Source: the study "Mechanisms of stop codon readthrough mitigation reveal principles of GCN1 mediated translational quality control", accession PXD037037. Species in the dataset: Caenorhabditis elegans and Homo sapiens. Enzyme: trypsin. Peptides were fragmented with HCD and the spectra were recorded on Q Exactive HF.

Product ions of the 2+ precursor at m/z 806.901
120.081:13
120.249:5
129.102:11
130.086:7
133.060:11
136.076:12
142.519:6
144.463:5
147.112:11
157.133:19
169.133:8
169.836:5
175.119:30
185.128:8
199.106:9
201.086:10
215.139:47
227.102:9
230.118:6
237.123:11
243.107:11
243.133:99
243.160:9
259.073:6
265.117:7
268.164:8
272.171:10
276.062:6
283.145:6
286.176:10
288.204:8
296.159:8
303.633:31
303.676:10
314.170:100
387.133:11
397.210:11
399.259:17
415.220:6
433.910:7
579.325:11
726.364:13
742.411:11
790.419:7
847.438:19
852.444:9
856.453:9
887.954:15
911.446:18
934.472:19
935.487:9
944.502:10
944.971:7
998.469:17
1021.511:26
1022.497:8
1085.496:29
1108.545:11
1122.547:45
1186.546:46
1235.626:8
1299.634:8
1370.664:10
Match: IEAITSSGQM(+15.99)GSFIR
Chance of being right: 99%
PTMs: oxidation on M10 | Molecular formula: C68H113N19O24S | Calculated mass: 1611.7927 Da | Intensity explained: 63% | Backbone bonds with an ion: 10 of 14 | Source protein: mRNA export factor GLE1 (GLE1, Q53GS7) | Residues: 656-670 | Organism: Homo sapiens | Precursor neutral mass: 1611.787 Da | Stretches of unproven order: I1-E2, G8-Q9, G11-F13
Identified fragments:
- F immonium, 120.081
- internal-AI-CO, 157.133
- y1, 175.119
- internal-AI, 185.128
- internal-EA, 201.086
- a2, 215.139
- b2, 243.133
- a3, 286.176
- y2, 288.204
- b3-H2O, 296.159
- b3, 314.170
- internal-EAIT, 415.220
- y5, 579.325
- y6, 726.364
- y7-CH4SO, 790.419
- y8-CH4SO, 847.438
- y8, 911.446
- y9-CH4SO, 934.472
- y9, 998.469
- y10-CH4SO, 1021.511
- y10, 1085.496
- y11-CH4SO, 1122.547
- y11, 1186.546
- y12, 1299.634
- y13, 1370.664